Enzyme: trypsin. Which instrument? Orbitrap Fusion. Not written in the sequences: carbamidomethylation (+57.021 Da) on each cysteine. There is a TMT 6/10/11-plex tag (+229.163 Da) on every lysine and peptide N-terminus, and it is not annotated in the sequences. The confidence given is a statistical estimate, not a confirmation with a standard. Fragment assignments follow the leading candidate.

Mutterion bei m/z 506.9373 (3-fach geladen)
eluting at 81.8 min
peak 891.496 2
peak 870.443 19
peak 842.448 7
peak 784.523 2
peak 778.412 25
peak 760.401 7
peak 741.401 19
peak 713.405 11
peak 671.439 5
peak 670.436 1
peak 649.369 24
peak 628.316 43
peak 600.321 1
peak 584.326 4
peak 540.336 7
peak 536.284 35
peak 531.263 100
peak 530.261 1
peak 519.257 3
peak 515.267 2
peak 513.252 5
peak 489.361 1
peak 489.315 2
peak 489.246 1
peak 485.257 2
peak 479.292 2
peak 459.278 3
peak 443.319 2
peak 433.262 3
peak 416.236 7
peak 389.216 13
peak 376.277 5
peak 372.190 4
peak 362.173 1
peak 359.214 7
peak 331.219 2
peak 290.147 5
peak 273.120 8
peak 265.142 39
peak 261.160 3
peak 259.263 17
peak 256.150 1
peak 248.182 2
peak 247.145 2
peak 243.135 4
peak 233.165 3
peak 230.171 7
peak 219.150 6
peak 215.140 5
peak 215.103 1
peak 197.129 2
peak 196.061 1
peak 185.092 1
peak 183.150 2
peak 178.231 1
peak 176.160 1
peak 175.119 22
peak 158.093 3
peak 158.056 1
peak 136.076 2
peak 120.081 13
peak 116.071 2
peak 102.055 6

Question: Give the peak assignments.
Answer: 175.119 y_1, 290.147 y_2, 389.216 y_3, 536.284 y_4, 649.369 y_5, 778.412 y_6, 891.496 y_7, 359.214 b_1, 416.236 b_2, 531.263 b_3, 628.316 b_4, 741.401 b_5, 870.443 b_6, 158.093 y_1-17, 273.120 y_2-17, 372.190 y_3-17, 519.257 y_4-17, 760.401 y_6-18, 513.252 b_3-18, 331.219 a_1, 600.321 a_4, 713.405 a_5, 842.448 a_6, 215.103 int. VD, 215.140 int. LE-28, 219.150 int. FV-28, 233.165 int. IF-28, 243.135 int. LE, 247.145 int. FV, 261.160 int. IF, 362.173 int. FVD, 102.055 E immonium, 120.081 F immonium, 230.171 whole tag

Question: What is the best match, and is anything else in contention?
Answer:
* EGDPLEIFVDR | 99%

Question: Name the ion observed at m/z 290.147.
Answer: Peak m/z 290.147 -> y_2: the last 2 residues (DR), charge 1+.

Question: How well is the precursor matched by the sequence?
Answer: The theoretical m/z is 506.9382, which gives an error of -1.8 ppm.